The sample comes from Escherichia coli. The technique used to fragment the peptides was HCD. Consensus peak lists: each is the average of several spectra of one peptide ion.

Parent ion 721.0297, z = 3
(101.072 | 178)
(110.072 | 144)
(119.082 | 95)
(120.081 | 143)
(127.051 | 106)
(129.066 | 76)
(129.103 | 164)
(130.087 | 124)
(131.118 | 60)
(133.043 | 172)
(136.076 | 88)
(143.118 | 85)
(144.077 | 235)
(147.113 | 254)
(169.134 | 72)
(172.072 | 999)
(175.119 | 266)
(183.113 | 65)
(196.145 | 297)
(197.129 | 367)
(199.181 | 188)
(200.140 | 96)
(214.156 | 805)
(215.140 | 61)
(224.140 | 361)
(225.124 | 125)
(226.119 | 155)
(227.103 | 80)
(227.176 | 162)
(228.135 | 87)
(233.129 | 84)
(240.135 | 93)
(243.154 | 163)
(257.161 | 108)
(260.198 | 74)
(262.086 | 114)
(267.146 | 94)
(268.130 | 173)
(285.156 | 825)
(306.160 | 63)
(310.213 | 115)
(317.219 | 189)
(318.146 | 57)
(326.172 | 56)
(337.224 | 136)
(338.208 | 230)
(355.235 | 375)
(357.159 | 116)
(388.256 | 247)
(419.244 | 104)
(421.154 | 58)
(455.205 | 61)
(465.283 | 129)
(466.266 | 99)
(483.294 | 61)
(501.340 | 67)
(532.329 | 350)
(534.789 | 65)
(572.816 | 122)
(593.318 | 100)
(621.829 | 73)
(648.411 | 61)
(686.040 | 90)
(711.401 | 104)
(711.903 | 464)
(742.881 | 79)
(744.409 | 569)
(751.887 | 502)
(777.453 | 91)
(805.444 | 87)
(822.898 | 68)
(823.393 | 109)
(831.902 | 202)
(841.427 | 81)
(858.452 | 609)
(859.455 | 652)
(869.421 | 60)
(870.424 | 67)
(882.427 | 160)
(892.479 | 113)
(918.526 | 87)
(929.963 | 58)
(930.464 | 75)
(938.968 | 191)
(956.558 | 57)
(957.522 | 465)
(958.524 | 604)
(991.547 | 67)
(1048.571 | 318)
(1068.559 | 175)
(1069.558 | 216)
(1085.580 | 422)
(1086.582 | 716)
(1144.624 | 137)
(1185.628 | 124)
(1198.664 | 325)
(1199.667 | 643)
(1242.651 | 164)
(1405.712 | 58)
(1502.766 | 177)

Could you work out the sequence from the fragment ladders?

A precursor at m/z 721.0297 with charge 3+ means a neutral mass of 2160.067 Da.

Reading from the C-terminal end, the y series starts at water plus a proton (19.018):
y1 147.113: +128.095 = K
y2 260.198: +113.085 = L/I
y3 317.219: +57.021 = G
y4 388.256: +71.037 = A
y5 501.340: +113.084 = L/I
y6 648.411: +147.071 = F
y7 777.453: +129.042 = E
y8 892.479: +115.026 = D
y9 991.547: +99.068 = V
y10 1048.571: +57.024 = G
y11 1185.628: +137.057 = H
y12 1242.651: +57.023 = G
y13 1405.712: +163.061 = Y
y14 1502.766: +97.054 = P
From the last y ion up to MH+: 658.31 = a gap that this step does not resolve

b ions, from the N-terminus, starting at a proton (1.007):
b2 172.072: +171.065 = possibly G + N (order not shown)
b3 285.156: +113.084 = L/I

Joining the ladders at b 285.156 and y 1502.766: 374.16 = a gap that this step does not resolve

The steps fix [171.065 Da]L[374.16 Da]PYGHGVDEFLAGLK, where a mass stands for residues that they leave open. Any L could be I.

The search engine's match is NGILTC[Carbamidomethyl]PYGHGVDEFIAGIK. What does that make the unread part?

NG accounts for the 171.065 gap (calc. 171.064).
LTC[Carbamidomethyl] accounts for the 374.16 gap (calc. 374.162).
Its calculated mass is 2160.067 Da, and the precursor gives 2160.067.

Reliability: 0.99
Marked peaks: 110.07 [immonium H], 120.08 [immonium F], 129.10 [y1-H2O+], 130.09 [y1-NH3+], 133.04 [immonium C(cam)], 136.08 [immonium Y], 144.08 [a2+], 147.11 [y1+], 172.07 [b2+], 257.16 [a3+], 260.20 [y2+], 267.15 [b3-H2O+], 268.13 [b3-NH3+], 285.16 [b3+], 317.22 [y3+], 318.15 [internal PYG], 355.24 [internal IAGI], 388.26 [y4+], 421.15 [internal C[Carbamidomethyl]PY], 455.21 [internal PYGH], 501.34 [y5+], 593.32 [y11++], 621.83 [y12++], 648.41 [y6+], 742.88 [y14-H2O++], 751.89 [y14++], 777.45 [y7+], 822.90 [y15-H2O++], 823.39 [y15-NH3++], 831.90 [y15++], 882.43 [y16++], 892.48 [y8+], 929.96 [y17-H2O++], 930.46 [y17-NH3++], 938.97 [y17++], 991.55 [y9+], 1048.57 [y10+], 1185.63 [y11+], 1242.65 [y12+], 1405.71 [y13+], 1502.77 [y14+]